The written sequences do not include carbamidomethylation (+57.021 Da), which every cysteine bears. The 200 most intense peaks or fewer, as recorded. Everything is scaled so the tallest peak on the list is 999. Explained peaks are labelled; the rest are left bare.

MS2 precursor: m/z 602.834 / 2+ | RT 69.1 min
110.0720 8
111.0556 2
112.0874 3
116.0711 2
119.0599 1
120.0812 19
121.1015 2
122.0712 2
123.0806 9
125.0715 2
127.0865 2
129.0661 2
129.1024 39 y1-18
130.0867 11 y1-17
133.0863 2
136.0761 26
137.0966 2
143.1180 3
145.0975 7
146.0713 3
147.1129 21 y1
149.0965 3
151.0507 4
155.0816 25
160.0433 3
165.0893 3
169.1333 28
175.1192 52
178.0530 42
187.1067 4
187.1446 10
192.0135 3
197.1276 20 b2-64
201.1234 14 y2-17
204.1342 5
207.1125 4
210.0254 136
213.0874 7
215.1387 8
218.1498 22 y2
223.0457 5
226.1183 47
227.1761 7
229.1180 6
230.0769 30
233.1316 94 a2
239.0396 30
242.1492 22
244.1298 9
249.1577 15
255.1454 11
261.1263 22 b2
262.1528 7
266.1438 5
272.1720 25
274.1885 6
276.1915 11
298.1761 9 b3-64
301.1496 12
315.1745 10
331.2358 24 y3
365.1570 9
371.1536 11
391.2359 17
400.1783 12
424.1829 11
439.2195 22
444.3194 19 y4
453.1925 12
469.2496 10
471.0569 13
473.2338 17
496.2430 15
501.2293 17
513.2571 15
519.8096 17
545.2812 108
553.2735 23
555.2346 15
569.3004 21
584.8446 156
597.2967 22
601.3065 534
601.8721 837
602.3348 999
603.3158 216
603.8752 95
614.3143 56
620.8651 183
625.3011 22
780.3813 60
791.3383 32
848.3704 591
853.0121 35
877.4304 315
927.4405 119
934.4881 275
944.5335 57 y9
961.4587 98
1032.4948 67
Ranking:
- M[+15.9949]ITGDNILIAK (prob. 0.90)
Modifications: oxidation on M1 | Elemental formula: C52H93N13O17S | Matched intensity: 6% | Cleavages seen: 5 of 10
Probably co-isolated: ATAIGMDCIPR (2+), giving 175.1192 (y1), 244.1298 (b3), 272.1720 (y2), 848.3704 (y7), 961.4587 (y8), 1032.4948 (y9)

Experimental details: Taxonomy: Chlamydomonas reinhardtii. Lipid droplets isolated by sucrose gradient flotation from French-press lysed N-starved cells, detergent and salt washed, trypsin digested, nanoLC-MS/MS on Q Exactive HF, label-free. Experimental condition: material: isolated lipid droplets; treatment: nitrogen starvation; genotype: abhd1-2 knockout. Protein cleavage by trypsin. The spectra were recorded on Q Exactive HF.